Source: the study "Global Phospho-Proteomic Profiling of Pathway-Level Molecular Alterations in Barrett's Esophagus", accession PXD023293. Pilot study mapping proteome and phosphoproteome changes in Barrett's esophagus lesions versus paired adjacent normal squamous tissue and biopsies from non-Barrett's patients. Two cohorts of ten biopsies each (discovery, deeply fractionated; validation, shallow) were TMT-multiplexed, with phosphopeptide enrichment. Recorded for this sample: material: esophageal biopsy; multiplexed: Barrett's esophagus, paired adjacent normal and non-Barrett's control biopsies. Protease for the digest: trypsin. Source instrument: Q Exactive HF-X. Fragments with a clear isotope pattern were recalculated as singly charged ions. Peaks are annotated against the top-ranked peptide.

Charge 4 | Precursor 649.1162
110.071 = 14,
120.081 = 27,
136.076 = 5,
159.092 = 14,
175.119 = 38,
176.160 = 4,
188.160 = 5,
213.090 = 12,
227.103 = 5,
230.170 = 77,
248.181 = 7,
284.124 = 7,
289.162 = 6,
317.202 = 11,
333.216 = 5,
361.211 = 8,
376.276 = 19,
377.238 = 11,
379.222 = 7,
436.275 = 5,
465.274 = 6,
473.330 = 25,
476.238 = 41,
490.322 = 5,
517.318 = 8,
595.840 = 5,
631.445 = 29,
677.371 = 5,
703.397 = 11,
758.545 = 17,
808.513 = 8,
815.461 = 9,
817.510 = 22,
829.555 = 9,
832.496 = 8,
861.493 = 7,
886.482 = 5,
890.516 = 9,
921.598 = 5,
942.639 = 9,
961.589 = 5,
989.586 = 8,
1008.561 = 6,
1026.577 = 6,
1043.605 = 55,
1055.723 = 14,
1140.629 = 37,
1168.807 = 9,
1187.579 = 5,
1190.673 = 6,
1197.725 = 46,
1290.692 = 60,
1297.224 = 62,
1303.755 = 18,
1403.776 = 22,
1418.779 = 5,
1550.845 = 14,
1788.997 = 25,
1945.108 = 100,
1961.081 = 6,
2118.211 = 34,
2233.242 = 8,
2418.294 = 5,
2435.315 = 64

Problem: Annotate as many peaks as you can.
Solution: 175.119 = y1 +R | 631.445 = y3 +K[TMT6plex]V | 817.510 = y5 +AD | 1043.605 = y7 +PE | 1190.673 = y8 +F | 595.840 = y8(2+) | 1303.755 = y9 +L | 1418.779 = y10 +D | 2118.211 = y14 | 2233.242 = y15 +N[Deamidated] | 361.211 = b1 +[TMT6plex]-M | 476.238 = b2 +N[Deamidated] | 890.516 = b4 +GK[TMT6plex] | 989.586 = b5 +V | 1290.692 = b7 +WD | 1403.776 = b8 +L | 1550.845 = b9 +F | 1026.577 = y7-NH3 | 333.216 = a1 | 961.589 = a5 | 1297.224 = precursor(2+) | 120.081 = imm(F) | 159.092 = imm(W) | 230.170 = whole tag

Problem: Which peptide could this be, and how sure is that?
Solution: [TMT6plex]-MN[Deamidated]GK[TMT6plex]VWDLFPEADK[TMT6plex]VR (99%)

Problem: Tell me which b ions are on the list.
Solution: b1, b2, b4, b5, b7, b8 and b9.